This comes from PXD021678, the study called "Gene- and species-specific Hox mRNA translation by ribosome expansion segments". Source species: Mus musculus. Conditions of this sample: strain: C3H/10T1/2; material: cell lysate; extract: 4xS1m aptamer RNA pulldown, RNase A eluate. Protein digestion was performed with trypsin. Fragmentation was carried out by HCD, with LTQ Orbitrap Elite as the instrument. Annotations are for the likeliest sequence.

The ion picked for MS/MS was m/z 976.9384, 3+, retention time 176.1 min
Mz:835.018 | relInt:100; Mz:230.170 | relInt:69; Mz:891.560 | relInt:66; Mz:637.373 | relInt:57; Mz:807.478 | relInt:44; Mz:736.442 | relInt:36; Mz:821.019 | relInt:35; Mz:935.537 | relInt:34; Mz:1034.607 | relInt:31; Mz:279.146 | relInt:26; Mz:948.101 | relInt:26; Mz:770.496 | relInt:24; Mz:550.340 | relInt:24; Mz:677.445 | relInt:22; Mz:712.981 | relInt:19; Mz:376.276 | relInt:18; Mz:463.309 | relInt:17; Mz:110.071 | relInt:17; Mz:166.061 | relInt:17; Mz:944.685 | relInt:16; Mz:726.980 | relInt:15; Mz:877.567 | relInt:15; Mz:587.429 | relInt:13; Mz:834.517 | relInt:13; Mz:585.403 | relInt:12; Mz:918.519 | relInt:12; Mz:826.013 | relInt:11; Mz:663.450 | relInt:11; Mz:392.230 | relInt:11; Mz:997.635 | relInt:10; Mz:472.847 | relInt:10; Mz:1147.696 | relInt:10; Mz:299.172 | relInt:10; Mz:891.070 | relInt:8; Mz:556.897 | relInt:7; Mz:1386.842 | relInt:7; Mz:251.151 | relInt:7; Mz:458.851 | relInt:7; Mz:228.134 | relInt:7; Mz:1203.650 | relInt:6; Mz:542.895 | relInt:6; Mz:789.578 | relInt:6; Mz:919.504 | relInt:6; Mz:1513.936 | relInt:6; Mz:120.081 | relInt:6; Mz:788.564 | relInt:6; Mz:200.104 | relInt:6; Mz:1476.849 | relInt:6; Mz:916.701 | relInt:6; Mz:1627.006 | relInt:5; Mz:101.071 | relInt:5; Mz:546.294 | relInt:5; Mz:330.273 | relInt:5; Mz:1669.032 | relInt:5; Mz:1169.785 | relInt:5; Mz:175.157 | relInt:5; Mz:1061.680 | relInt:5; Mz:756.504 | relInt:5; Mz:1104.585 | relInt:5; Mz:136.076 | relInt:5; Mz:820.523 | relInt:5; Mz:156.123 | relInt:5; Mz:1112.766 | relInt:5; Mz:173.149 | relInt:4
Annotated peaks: 376.28 -> y1 +K(+229.16), 463.31 -> y2 +S, 550.34 -> y3 +S, 637.37 -> y4 +S, 736.44 -> y5 +V, 807.48 -> y6 +A, 935.54 -> y7 +Q, 1034.61 -> y8 +V, 1147.70 -> y9 +I, 1476.85 -> y12 +SEL, 587.43 -> b1 +(+229.16)-K(+229.16), 944.69 -> b2 +K(+229.16), 472.85 -> b2^2, 556.90 -> b4^2 +PA, 585.40 -> b5^2 +G, 677.45 -> b7^2 +PS, 726.98 -> b8^2 +V, 770.50 -> b9^2 +S, 1669.03 -> b10 +E, 835.02 -> b10^2, 891.56 -> b11^2 +L, 948.10 -> b12^2 +I, 997.64 -> b13^2 +V, 918.52 -> y7-17, 826.01 -> b10-18^2, 916.70 -> a2, 200.10 -> internal QA, 228.13 -> internal VQ, 299.17 -> internal VQA, 101.07 -> Q immonium, 230.17 -> tag ion
Best hit: (+229.16)-K(+229.16)K(+229.16)PAGPSVSELIVQAVSSSK(+229.16), 99%
Elemental formula: C120[13C]16H234N28[15N]4O37; Calculated mass: 2927.7831 Da; Share of listed intensity explained: 71%; Bond coverage: 17 of 19; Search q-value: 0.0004; Protein: Histone H1.1 (H1-1, P43275); Residues: 35-54; Organism: Mus musculus; Observed mass: 2927.793 Da